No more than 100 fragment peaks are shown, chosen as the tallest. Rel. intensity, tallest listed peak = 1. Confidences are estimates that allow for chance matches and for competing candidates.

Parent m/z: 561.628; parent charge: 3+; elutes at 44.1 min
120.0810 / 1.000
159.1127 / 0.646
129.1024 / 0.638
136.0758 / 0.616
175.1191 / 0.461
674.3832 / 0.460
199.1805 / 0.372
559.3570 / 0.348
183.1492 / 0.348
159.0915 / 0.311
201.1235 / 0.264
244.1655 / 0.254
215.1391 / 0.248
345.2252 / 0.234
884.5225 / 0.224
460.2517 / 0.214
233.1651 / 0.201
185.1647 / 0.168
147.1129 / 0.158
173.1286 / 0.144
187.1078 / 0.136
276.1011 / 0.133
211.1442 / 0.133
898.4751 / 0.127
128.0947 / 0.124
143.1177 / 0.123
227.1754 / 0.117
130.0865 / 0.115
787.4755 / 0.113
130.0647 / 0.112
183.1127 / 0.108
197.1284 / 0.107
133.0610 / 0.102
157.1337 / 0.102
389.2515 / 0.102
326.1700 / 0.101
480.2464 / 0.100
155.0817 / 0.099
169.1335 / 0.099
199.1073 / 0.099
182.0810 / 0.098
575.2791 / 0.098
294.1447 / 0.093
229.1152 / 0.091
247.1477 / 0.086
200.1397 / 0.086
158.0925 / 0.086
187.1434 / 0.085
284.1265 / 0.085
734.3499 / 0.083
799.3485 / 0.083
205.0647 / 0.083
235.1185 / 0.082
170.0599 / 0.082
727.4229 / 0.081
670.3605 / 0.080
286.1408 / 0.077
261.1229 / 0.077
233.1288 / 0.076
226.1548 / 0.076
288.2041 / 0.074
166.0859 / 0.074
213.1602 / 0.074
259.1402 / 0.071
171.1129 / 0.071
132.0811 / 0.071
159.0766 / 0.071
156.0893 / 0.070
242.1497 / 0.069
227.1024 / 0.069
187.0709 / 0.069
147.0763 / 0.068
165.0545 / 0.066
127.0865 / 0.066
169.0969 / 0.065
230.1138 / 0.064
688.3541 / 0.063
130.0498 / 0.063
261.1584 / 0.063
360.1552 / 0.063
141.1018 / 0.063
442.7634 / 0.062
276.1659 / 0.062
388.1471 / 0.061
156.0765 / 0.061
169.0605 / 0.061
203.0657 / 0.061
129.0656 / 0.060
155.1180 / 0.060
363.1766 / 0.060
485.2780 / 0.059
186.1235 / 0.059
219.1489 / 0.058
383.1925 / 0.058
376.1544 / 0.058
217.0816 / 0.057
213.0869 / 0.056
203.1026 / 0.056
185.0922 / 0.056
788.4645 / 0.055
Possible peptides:
1. WM(ox)HSLQPLDGLITR, probability 98%
Modifications: oxidation on M2
Elemental formula: C75H119N21O21S
Theoretical neutral mass: 1681.8610 Da
Matched intensity: 18%
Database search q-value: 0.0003
Protein match: Sodium-dependent phosphate transport protein 2A (Slc34a1, Q60825)
Fragment matches:
m/z 175.12: y1
m/z 276.17: y2
m/z 389.25: y3
m/z 559.36: y5
m/z 674.38: y6
m/z 787.48: y7
m/z 884.52: y8
m/z 442.76: y8++
m/z 799.35: b6
m/z 158.09: y1-NH3
m/z 259.14: y2-NH3
m/z 186.12: y3-H2O++
m/z 159.09: imm. W

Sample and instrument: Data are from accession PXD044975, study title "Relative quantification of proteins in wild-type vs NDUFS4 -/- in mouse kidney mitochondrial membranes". The sample material stems from Mus musculus. Cleaved with trypsin. The fragmentation method was HCD, and the measurements were made on Q Exactive HF.